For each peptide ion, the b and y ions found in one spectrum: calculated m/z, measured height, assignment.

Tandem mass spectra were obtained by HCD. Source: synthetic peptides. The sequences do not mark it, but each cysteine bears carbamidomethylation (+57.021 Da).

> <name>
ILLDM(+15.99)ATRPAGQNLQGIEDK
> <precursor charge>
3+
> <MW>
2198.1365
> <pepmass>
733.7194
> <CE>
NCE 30
|m/e|Abund|annotation|
|-----|-----|-----|
|1269.6433|8|y12|
|1172.5906|3|y11|
|1101.5535|3|y10|
|1044.5320|10|y9|
|1043.5334|20|y19^2|
|986.9915|96|y18^2|
|930.4495|84|y17^2|
|916.4734|9|y8|
|872.9360|37|y16^2|
|848.4460|3|b16^2|
|802.4305|7|y7|
|799.4183|36|y15^2|
|763.8997|22|y14^2|
|713.3759|11|y13^2|
|699.3639|4|b13^2|
|689.3464|14|y6|
|635.3253|5|y12^2|
|561.2878|26|y5|
|522.7697|2|y9^2|
|504.2664|3|y4|
|465.7575|4|b8^2|
|455.2864|5|b4|
|391.1823|14|y3|
|340.2595|5|b3|
|262.1397|19|y2|
|227.1754|100|b2|
|147.1128|16|y1|
//

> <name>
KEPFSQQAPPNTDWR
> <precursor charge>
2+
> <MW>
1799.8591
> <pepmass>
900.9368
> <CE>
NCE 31
|m/e|Abund|annotation|
|-----|-----|-----|
|1543.7288|13|y13|
|1440.6754|14|b13|
|1299.6077|12|y11|
|1212.5756|4|y10|
|1084.5171|15|y9|
|956.4584|28|y8|
|916.4523|26|b8|
|885.4213|100|y7|
|845.4152|4|b7|
|836.8893|8|y14^2|
|788.3686|10|y6|
|772.3680|63|y13^2|
|717.3566|3|b6|
|577.2729|3|y4|
|361.1983|49|y2|
|258.1448|2|b2|
|175.1190|8|y1|
//

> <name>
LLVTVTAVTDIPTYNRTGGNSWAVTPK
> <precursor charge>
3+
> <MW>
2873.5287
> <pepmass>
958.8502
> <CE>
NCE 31
|m/e|Abund|annotation|
|-----|-----|-----|
|1748.8715|11|y16|
|1387.7076|3|y13|
|1324.6876|8|y25^2|
|1316.1925|2|b25^2|
|1275.1533|16|y24^2|
|1224.6295|13|y23^2|
|1216.1344|2|b23^2|
|1175.0953|54|y22^2|
|1124.5715|21|y21^2|
|1117.5636|3|y11|
|1089.0529|34|y20^2|
|1039.5187|44|y19^2|
|1016.5160|2|y10|
|988.9949|19|y18^2|
|959.4945|29|y9|
|931.4814|41|y17^2|
|902.4730|2|y8|
|874.9394|41|y16^2|
|826.4130|1|y15^2|
|797.5131|1|b8|
|788.4301|2|y7|
|775.8892|1|y14^2|
|701.3981|2|y6|
|698.4447|5|b7|
|694.3575|3|y13^2|
|627.4076|3|b6|
|526.3599|5|b5|
|515.3188|8|y5|
|444.2816|9|y4|
|427.2915|26|b4|
|351.2027|1|y6^2|
|345.2133|45|y3|
|326.2438|20|b3|
|244.1656|84|y2|
|227.1754|100|b2|
|147.1128|9|y1|
//

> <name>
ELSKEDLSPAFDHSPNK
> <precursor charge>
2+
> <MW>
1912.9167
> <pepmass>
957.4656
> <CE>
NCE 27
|m/e|Abund|annotation|
|-----|-----|-----|
|1671.7972|3|y15|
|1584.7653|4|y14|
|1556.7228|20|b14|
|1469.6907|13|b13|
|1456.6703|25|y13|
|1332.6318|21|b12|
|1327.6277|28|y12|
|1217.6049|6|b11|
|1212.6007|29|y11|
|1099.5167|59|y10|
|1070.5364|5|b10|
|1012.4847|100|y9|
|915.4319|5|y8|
|902.4465|36|b8|
|892.9443|11|y16^2|
|884.4128|38|b16^2|
|844.3948|12|y7|
|836.4023|44|y15^2|
|827.3914|10|b15^2|
|815.4146|27|b7|
|792.8863|22|y14^2|
|778.8650|5|b14^2|
|702.3304|30|b6|
|697.3264|18|y6|
|587.3035|20|b5|
|582.2994|57|y5|
|458.2609|12|b4|
|445.2405|32|y4|
|358.2085|69|y3|
|330.1660|5|b3|
|261.1557|6|y2|
|243.1339|6|b2|
//

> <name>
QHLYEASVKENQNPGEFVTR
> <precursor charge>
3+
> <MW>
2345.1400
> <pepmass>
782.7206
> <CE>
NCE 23
|m/e|Abund|annotation|
|-----|-----|-----|
|1290.6073|2|y11|
|1161.5647|3|y10|
|1047.5217|2|y9|
|1041.0186|81|y18^2|
|984.4765|69|y17^2|
|928.4523|2|b8|
|919.4632|19|y8|
|902.9448|34|y16^2|
|838.4235|39|y15^2|
|829.3839|2|b7|
|805.4203|67|y7|
|802.9050|24|y14^2|
|771.3708|100|b13^2|
|759.3890|6|y13^2|
|742.3519|2|b6|
|714.3493|6|b12^2|
|709.8548|13|y12^2|
|708.3675|5|y6|
|671.3148|2|b5|
|650.3200|2|b11^2|
|645.8073|3|y11^2|
|593.2986|2|b10^2|
|542.2722|6|b4|
|524.2645|3|y9^2|
|522.3035|9|y4|
|403.2138|12|y7^2|
|379.2088|22|b3|
|375.2350|1|y3|
|276.1666|2|y2|
|266.1248|31|b2|
|175.1190|2|y1|
//

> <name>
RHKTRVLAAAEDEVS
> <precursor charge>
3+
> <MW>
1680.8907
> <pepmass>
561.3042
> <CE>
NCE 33
|m/e|Abund|annotation|
|-----|-----|-----|
|788.9313|6|b14^2|
|739.3972|100|b13^2|
|674.8759|49|b12^2|
|617.3624|13|b11^2|
|552.8411|8|b10^2|
|517.3225|3|b9^2|
|205.1183|4|y2|
|106.0499|7|y1|
//

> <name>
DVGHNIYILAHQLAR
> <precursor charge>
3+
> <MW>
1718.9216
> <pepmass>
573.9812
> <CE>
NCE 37
|m/e|Abund|annotation|
|-----|-----|-----|
|1311.7532|8|y11|
|1197.7102|7|y10|
|1096.5786|5|b10|
|1084.6262|31|y9|
|1025.5415|6|b9|
|921.5629|29|y8|
|912.4574|24|b8|
|808.4788|74|y7|
|799.3734|52|b7|
|753.4204|3|y13^2|
|724.9097|3|y12^2|
|695.3947|100|y6|
|681.3517|3|b12^2|
|656.3802|8|y11^2|
|636.3100|58|b6|
|624.3576|95|y5|
|599.3588|4|y10^2|
|542.8167|12|y9^2|
|523.2260|33|b5|
|487.2987|86|y4|
|461.2851|9|y8^2|
|456.7323|2|b8^2|
|409.1830|15|b4|
|404.7430|13|y7^2|
|400.1903|4|b7^2|
|359.2401|31|y3|
|348.2010|18|y6^2|
|318.6586|1|b6^2|
|312.6824|63|y5^2|
|272.1241|1|b3|
|246.1561|12|y2|
|215.1026|11|b2|
|175.1190|29|y1|
//